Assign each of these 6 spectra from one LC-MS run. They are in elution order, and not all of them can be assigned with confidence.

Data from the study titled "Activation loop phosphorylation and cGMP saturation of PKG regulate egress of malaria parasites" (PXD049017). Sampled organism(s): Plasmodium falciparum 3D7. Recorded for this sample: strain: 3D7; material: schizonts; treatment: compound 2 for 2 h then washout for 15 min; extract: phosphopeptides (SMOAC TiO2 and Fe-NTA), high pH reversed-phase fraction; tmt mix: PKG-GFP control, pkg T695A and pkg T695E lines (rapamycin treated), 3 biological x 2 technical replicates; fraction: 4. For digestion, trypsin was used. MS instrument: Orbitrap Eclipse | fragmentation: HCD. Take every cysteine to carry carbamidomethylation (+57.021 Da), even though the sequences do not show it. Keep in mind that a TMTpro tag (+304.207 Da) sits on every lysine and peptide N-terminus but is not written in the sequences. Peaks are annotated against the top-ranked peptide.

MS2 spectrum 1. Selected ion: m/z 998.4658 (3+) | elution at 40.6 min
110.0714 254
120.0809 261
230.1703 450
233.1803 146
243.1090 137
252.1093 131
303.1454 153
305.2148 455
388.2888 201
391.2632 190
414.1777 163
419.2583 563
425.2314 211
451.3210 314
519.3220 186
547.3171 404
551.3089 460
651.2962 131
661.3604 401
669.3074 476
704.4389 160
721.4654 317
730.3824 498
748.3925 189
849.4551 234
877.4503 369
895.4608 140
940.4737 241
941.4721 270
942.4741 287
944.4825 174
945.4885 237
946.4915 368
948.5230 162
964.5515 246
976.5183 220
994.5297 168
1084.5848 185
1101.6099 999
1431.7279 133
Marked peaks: 451.3210 -> y1 +K; 721.4654 -> y3 +NR; 964.5515 -> y5 +NE; 1101.6099 -> y6 +H; 551.3089 -> y6²⁺; 419.2583 -> b1 +N; 547.3171 -> b2 +Q; 661.3604 -> b3 +N; 748.3925 -> b4 +S; 895.4608 -> b5 +F; 994.5297 -> b6 +V; 704.4389 -> y3-NH3; 1084.5848 -> y6-NH3; 730.3824 -> b4-H2O; 877.4503 -> b5-H2O; 976.5183 -> b6-H2O; 391.2632 -> a1; 519.3220 -> a2; 243.1090 -> internal-QN; 252.1093 -> internal-HN; 110.0714 -> H immonium; 120.0809 -> F immonium; 305.2148 -> cleaved tag
Best hit: NQNSFVMNNET(+79.97)NDHNENRK, 98%
Mods: phosphorylation on T11

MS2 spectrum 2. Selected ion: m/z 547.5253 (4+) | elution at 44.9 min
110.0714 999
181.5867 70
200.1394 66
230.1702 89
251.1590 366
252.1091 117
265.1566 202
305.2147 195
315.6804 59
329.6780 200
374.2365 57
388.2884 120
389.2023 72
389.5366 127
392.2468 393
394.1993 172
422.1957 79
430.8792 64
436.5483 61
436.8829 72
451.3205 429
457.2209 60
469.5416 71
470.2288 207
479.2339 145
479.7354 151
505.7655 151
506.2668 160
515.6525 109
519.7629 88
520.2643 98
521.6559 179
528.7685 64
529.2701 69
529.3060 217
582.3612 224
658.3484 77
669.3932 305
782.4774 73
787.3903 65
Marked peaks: 451.3205 -> y1 +K; 582.3612 -> y2 +M; 669.3932 -> y3 +S; 782.4774 -> y4 +L; 392.2468 -> b1 +S; 529.3060 -> b2 +H; 265.1566 -> b2²⁺; 658.3484 -> b3 +E; 329.6780 -> b3²⁺; 787.3903 -> b4 +E; 394.1993 -> b4²⁺; 479.2339 -> b6-H3PO4²⁺; 528.7685 -> b7-H3PO4²⁺; 252.1091 -> internal-HN; 110.0714 -> H immonium; 305.2147 -> cleaved tag; 479.7354 -> b6-H3PO4²⁺ iso1; 529.2701 -> b7-H3PO4²⁺ iso1
Best hit: SHEETS(+79.97)VHNLSMK, 60%; or SHEET(+79.97)SVHNLSMK, 35%
Too few site-determining ions to place the modification firmly.

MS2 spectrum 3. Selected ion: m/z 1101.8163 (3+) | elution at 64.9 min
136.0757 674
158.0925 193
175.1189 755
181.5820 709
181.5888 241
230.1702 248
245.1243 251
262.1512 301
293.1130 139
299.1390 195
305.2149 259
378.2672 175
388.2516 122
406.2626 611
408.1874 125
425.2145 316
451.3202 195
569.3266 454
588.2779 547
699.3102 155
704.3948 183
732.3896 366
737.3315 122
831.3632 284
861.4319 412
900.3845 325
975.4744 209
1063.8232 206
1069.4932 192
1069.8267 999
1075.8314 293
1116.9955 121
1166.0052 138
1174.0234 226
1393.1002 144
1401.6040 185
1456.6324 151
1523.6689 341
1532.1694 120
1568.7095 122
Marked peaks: 175.1189 -> y1 +R; 262.1512 -> y2 +S; 425.2145 -> y3 +Y; 588.2779 -> y4 +Y; 831.3632 -> y6 +NE; 406.2626 -> b1 +T; 569.3266 -> b2 +Y; 732.3896 -> b3 +Y; 861.4319 -> b4 +E; 975.4744 -> b5 +N; 158.0925 -> y1-NH3; 245.1243 -> y2-NH3; 408.1874 -> y3-NH3; 699.3102 -> y5-H2O; 900.3845 -> y7-H3PO4; 378.2672 -> a1; 704.3948 -> a3; 293.1130 -> internal-YE; 136.0757 -> Y immonium; 305.2149 -> cleaved tag
Best hit: TYYENTNNCGVLSNTNRS(+79.97)NEYYSR, 70%; or TYYENT(+79.97)NNCGVLSNTNRSNEYYSR, 10%; or TYYENTNNCGVLS(+79.97)NTNRSNEYYSR, 5%; or something else, 15%
Too few site-determining ions to place the modification firmly.

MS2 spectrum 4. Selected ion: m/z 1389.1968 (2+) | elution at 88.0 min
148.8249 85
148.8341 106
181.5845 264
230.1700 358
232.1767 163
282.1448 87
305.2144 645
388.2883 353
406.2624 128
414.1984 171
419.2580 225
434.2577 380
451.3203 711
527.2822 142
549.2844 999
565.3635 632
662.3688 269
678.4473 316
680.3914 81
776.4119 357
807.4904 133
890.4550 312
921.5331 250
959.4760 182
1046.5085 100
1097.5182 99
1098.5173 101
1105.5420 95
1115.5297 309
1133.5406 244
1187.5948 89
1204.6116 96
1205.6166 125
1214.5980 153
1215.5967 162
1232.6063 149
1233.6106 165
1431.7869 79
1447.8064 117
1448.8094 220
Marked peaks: 451.3203 -> y1 +K; 565.3635 -> y2 +N; 678.4473 -> y3 +L; 807.4904 -> y4 +E; 921.5331 -> y5 +N; 1447.8064 -> y10; 434.2577 -> b1 +E; 549.2844 -> b2 +D; 662.3688 -> b3 +L; 776.4119 -> b4 +N; 890.4550 -> b5 +N; 959.4760 -> b6-H3PO4; 1046.5085 -> b7-H3PO4; 1133.5406 -> b8-H3PO4; 1232.6063 -> b9-H3PO4; 406.2624 -> a1; 414.1984 -> internal-PTTN; 527.2822 -> internal-PTTNI; 305.2144 -> cleaved tag; 1233.6106 -> b9-H3PO4 iso1
Best hit: EDLNNS(+79.97)SSVPTTNINELNK, 35%; or EDLNNSSS(+79.97)VPTTNINELNK, 35%; or EDLNNSS(+79.97)SVPTTNINELNK, 30%
Too few site-determining ions to place the modification firmly.

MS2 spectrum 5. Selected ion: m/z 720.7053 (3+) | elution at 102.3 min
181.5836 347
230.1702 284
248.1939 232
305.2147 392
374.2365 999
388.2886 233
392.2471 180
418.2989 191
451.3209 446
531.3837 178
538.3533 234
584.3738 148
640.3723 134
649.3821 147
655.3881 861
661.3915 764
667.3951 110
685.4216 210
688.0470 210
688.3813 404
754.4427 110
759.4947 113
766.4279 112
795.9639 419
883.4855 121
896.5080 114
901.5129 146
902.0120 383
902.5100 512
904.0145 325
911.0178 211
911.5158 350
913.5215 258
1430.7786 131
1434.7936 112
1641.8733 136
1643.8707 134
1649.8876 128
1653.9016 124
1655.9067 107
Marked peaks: 451.3209 -> y1 +K; 538.3533 -> y2 +S; 685.4216 -> y3 +F; 754.4427 -> y4-H3PO4; 883.4855 -> y5-H3PO4; 795.9639 -> y11-H3PO4²⁺; 584.3738 -> b3-H3PO4; 688.0470 -> parent-H3PO4³⁺; 305.2147 -> cleaved tag; 688.3813 -> parent-H3PO4³⁺ iso1
Best hit: S(+79.97)PLLLRDES(+79.97)FSK, 99%
Mods: phosphorylation on S1 and phosphorylation on S9

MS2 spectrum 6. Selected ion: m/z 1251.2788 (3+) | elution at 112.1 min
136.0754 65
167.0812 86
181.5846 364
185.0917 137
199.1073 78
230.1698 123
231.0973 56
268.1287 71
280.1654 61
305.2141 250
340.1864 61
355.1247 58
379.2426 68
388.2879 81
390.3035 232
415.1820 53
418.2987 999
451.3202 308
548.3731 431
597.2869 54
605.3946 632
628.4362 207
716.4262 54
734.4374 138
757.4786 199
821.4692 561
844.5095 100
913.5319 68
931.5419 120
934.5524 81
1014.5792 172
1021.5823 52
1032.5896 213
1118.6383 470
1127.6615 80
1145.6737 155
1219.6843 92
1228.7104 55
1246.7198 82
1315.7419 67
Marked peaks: 451.3202 -> y1 +K; 548.3731 -> y2 +P; 605.3946 -> y3 +G; 734.4374 -> y4 +E; 821.4692 -> y5 +S; 934.5524 -> y6 +I; 1021.5823 -> y7 +S; 1118.6383 -> y8 +P; 1219.6843 -> y9 +T; 418.2987 -> b1 +L; 628.4362 -> b3 +PL; 757.4786 -> b4 +E; 844.5095 -> b5 +S; 931.5419 -> b6 +S; 1032.5896 -> b7 +T; 1145.6737 -> b8 +I; 1246.7198 -> b9 +T; 716.4262 -> y4-H2O; 913.5319 -> b6-H2O; 1014.5792 -> b7-H2O; 1127.6615 -> b8-H2O; 1228.7104 -> b9-H2O; 1315.7419 -> b10-H3PO4; 390.3035 -> a1; 167.0812 -> internal-PS-H2O; 185.0917 -> internal-PS; 199.1073 -> internal-PT; 231.0973 -> internal-TE; 340.1864 -> internal-PLE; 415.1820 -> internal-PTES; 305.2141 -> cleaved tag
Best hit: LPLESSTITS(+79.97)PTESGSSDTEETPSISEGPK, 60%; or LPLESSTITSPTES(+79.97)GSSDTEETPSISEGPK, 10%; or LPLESSTITSPTESGSS(+79.97)DTEETPSISEGPK, 10%; or LPLESSTITSPTESGS(+79.97)SDTEETPSISEGPK, 10%; or something else, 10%
Too few site-determining ions to place the modification firmly.